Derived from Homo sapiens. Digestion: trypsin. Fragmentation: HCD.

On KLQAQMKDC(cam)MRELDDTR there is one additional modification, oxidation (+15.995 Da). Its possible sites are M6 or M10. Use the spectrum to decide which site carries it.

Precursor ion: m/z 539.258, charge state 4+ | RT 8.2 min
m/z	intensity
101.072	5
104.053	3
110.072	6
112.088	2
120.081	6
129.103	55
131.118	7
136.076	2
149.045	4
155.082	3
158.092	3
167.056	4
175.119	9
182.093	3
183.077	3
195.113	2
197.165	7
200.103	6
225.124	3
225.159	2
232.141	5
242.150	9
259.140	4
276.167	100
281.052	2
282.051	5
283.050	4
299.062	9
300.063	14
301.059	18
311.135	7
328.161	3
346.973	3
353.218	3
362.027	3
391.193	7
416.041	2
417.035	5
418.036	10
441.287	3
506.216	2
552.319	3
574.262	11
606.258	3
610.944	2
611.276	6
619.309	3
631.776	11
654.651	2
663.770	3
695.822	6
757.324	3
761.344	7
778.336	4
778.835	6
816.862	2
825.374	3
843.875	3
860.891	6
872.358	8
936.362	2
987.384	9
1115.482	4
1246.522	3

When tested against y9²⁺ at 606.258 and y10²⁺ at 663.770, the placement at M10 holds and the placement at M6 does not. Result: site M10, KLQAQMKDC(cam)M(ox)RELDDTR.

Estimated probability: 0.98
Labelled peaks:
101.072 → Imm-Q
104.053 → Imm-M
112.088 → Imm-R-NH3
158.092 → y1-NH3
175.119 → y1
225.159 → b2-NH3
259.140 → y2-NH3
276.167 → y2
328.161 → internal QAQ
353.218 → b3-NH3
391.193 → y3
441.287 → b4
506.216 → y4
552.319 → b5-NH3
574.262 → y9-CH4SO²⁺
606.258 → y9²⁺
619.309 → y5
631.776 → y10-CH4SO²⁺
663.770 → y10²⁺